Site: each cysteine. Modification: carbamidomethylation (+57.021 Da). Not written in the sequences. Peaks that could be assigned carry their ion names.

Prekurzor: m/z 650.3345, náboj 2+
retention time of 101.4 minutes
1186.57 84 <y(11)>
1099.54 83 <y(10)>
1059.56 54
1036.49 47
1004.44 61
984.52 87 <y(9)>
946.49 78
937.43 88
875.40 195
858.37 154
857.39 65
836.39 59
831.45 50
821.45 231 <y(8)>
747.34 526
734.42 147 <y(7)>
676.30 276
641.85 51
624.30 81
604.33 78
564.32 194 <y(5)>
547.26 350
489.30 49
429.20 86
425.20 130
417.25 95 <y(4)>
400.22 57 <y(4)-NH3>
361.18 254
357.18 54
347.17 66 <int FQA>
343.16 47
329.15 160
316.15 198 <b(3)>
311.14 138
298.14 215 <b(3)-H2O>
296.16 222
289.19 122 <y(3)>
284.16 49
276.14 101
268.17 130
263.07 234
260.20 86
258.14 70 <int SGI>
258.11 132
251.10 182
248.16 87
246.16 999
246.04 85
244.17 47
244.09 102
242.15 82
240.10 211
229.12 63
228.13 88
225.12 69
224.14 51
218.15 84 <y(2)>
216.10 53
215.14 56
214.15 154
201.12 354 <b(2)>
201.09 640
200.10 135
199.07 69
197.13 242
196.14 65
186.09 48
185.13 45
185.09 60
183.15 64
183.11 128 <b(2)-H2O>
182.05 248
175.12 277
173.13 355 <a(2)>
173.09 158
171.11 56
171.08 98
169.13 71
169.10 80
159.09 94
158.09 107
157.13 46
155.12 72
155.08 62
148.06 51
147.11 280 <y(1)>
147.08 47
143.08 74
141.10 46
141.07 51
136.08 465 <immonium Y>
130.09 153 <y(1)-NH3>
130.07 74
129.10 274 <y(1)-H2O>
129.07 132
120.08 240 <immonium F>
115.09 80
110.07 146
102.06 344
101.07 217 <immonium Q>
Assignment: LSDYSGIFQAAK, secure, 99%
Modifications: none
Formula: C59H90N14O19
Calculated mass: 1298.6507 Da
Error: +2.9 ppm
Share of listed intensity explained: 29%
Backbone bonds with an ion: 10 of 11
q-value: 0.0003
Protein match: WSN domain-containing protein (moa-1, C3JXD8)
Species: Caenorhabditis elegans
Measured neutral mass: 1298.654 Da
Residues the ladder does not order: G6-I7

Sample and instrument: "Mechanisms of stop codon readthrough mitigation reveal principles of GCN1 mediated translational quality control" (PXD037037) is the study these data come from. Species in the dataset: Caenorhabditis elegans and Homo sapiens. The digestion used trypsin. MS2 spectra: HCD, acquired on Q Exactive HF.